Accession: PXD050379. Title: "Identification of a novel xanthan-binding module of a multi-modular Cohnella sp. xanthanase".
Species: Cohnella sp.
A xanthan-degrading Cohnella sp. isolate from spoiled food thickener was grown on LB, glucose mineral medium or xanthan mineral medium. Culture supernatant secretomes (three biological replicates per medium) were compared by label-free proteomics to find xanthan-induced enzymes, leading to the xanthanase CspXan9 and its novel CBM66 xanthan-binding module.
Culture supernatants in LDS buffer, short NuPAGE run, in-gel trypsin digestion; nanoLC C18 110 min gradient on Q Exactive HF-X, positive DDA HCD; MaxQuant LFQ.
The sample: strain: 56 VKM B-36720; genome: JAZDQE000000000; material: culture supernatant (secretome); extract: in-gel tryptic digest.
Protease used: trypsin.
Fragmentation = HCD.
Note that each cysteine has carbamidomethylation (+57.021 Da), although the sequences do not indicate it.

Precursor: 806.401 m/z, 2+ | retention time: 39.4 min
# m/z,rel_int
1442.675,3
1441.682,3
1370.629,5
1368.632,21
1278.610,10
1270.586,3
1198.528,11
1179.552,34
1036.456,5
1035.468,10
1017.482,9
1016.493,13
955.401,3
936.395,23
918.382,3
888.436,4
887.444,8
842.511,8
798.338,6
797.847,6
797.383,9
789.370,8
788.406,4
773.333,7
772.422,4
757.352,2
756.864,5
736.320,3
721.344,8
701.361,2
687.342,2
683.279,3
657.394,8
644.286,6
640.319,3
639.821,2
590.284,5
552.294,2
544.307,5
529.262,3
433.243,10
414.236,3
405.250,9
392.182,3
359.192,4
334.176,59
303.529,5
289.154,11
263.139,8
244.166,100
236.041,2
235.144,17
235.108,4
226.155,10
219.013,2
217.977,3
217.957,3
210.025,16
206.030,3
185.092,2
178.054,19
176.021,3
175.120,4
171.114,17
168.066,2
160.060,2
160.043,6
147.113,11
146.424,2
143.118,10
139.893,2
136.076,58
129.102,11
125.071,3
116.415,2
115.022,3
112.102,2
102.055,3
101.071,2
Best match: VAYVYEDDLGKDPK (0.99)
Modified residues: none
Elemental formula: C73H110N16O25
Calculated monoisotopic mass: 1610.7828 Da
Share of listed intensity explained: 67%
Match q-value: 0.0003
Order not fixed by the main ion series: G10-K11
Explained peaks:
147.11: y1
244.17: y2
359.19: y3
544.31: y5
657.39: y6
772.42: y7
887.44: y8
1016.49: y9
1179.55: y10
590.28: y10^2
1278.61: y11
639.82: y11^2
1441.68: y12
721.34: y12^2
756.86: y13^2
171.11: b2
334.18: b3
433.24: b4
955.40: b8
1368.63: b12
129.10: y1-H2O
226.16: y2-H2O
143.12: a2
405.25: a4
797.38: prec-H2O^2
235.11: internal AY
235.14: internal YV-CO
263.14: internal YV
392.18: internal VYE
414.24: internal DLGK
102.06: immonium E
136.08: immonium Y
640.32: y11^2+i
1442.68: y12+i